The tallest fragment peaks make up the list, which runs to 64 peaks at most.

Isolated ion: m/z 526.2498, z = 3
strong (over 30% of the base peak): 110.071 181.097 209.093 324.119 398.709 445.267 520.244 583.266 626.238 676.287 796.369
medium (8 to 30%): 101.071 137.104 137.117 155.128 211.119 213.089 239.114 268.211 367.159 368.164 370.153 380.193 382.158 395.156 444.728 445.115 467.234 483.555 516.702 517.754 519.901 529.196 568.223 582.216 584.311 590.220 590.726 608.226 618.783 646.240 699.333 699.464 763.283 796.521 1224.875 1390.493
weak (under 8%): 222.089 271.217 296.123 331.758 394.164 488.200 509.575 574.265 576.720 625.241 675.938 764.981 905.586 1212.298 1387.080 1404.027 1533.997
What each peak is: 101.07 [a1]; 110.07 [immonium H]; 137.12 [y1-H2O]; 155.13 [y1]; 209.09 [b2-NH3]; 211.12 [internal TH-CO]; 239.11 [internal TH]; 268.21 [y2]; 324.12 [b3-NH3]; 370.15 [internal MTH]; 382.16 [b7-H2O++]; 394.16 [b4-H2O]; 395.16 [b4-NH3]; 398.71 [y7++]; 467.23 [y8++]; 483.56 [y13+++]; 488.20 [b9-H2O++]; 516.70 [b10-H2O++]; 517.75 [y9++]; 520.24 [precursor-H2O+++]; 529.20 [internal PDGMQ]; 574.27 [y10-H2O++]; 582.22 [b11-H2O++]; 583.27 [y10++]; 584.31 [y5]; 618.78 [y11++]; 626.24 [b6-H2O]; 646.24 [b12-H2O++]; 676.29 [y12++]; 699.33 [y6]; 763.28 [b7-H2O]; 796.37 [y7]
Match: QPDAMTHPDGMQIK[+8.0142]
Reliability: 99%
Formula: C59[13C]6H105N17[15N]2O22S2
Share of listed intensity explained: 65%
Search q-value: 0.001
From protein: cAMP-activated global transcriptional regulator CRP (crp, P0ACK0)
Precursor neutral mass: 1575.728 Da

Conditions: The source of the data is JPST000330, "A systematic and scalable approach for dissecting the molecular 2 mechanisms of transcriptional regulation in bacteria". Derived from Escherichia coli. Enzymatic digestion was performed using trypsin. Instrument: LTQ Orbitrap Elite; fragmentation: HCD.